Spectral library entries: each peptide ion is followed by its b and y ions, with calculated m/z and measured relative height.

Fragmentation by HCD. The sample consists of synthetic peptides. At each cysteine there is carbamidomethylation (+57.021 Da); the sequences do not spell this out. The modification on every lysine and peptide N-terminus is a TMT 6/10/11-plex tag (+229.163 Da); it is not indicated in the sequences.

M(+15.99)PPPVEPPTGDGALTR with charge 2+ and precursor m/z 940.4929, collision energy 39
175.119 16 y1
276.167 3 y2
377.206 70 b1
389.251 3 y3
444.233 4 y9^2
460.288 2 y4
474.258 8 b2
492.759 22 y10^2
517.309 100 y5
632.336 2 y6
655.341 3 y13^2
689.358 4 y7
703.867 35 y14^2
752.394 12 y15^2
767.432 1 b5
790.405 2 y8
887.458 7 y9
896.475 3 b6
984.511 70 y10
1113.553 6 y11
1212.622 3 y12
1309.675 13 y13
1363.677 2 b11
1406.727 7 y14
1503.780 13 y15

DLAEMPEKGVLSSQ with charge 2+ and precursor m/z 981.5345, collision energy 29
147.076 4 y1
234.108 5 y2
321.140 3 y3
345.197 49 b1
434.225 4 y4
458.281 40 b2
529.318 35 b3
587.337 3 y9^2
658.361 69 b4
686.881 36 b8^2
715.392 32 b9^2
764.926 90 b10^2
789.401 66 b5
821.468 100 b11^2
864.984 59 b12^2
908.500 46 b13^2
947.572 17 y7
1015.497 13 b7
1076.615 3 y8
1173.668 61 y9
1304.708 21 y10
1372.755 3 b8
1433.751 12 y11
1504.788 10 y12
1617.872 8 y13

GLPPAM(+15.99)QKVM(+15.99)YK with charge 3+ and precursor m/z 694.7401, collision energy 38
287.192 35 b1
376.276 14 y1
400.276 100 b2
497.328 7 b3
539.339 13 y2
571.854 3 y5^2
635.883 6 y6^2
649.389 8 b8^2
665.418 8 b5
686.374 4 y3
698.923 7 b9^2
785.443 3 y4
812.454 1 b6
841.972 7 y10^2

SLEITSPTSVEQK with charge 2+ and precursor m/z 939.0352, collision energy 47
317.202 78 b1
376.276 25 y1
430.286 43 b2
504.334 13 y2
559.329 100 b3
633.377 8 y3
672.413 20 b4
732.445 2 y4
773.461 8 b5
819.477 3 y5
860.493 5 b6
1017.578 2 y7

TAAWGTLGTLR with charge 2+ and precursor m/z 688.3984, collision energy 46
175.119 100 y1
288.203 17 y2
331.218 65 b1
389.251 4 y3
402.255 76 b2
446.272 10 y4
473.292 91 b3
559.356 10 y5
659.371 25 b4
660.404 6 y6
716.393 42 b5
717.425 15 y7
817.441 23 b6
903.505 7 y8
930.525 4 b7
974.542 4 y9
987.546 4 b8
1045.579 5 y10

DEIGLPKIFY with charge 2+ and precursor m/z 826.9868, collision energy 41
329.150 1 y2
345.197 43 b1
474.240 71 b2
587.324 31 b3
606.374 46 b7^2
644.345 100 b4
662.916 13 b8^2
736.450 5 b9^2
757.429 64 b5
799.492 6 y4
854.482 3 b6
896.544 59 y5
1009.628 4 y6
1066.650 10 y7
1179.734 3 y8
1308.776 3 y9

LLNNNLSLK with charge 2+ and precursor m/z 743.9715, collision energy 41
343.254 100 b1
376.276 60 y1
456.338 34 b2
489.360 28 y2
570.381 29 b3
576.392 44 y3
684.424 27 b4
689.476 16 y4
798.467 40 b5
803.519 10 y5
911.551 14 b6
917.562 6 y6
998.583 12 b7
1031.605 8 y7
1111.667 3 b8
1144.689 6 y8

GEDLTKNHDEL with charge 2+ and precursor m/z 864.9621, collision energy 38
287.192 7 b1
416.234 12 b2
513.230 10 y4
531.261 65 b3
551.829 9 b6^2
608.851 20 b7^2
627.273 4 y5
644.345 9 b4
657.349 1 y9^2
677.380 19 b8^2
734.893 100 b9^2
745.393 10 b5
799.415 25 b10^2
984.531 7 y6
1085.579 7 y7
1102.651 1 b6
1198.663 16 y8
1216.694 4 b7
1313.690 6 y9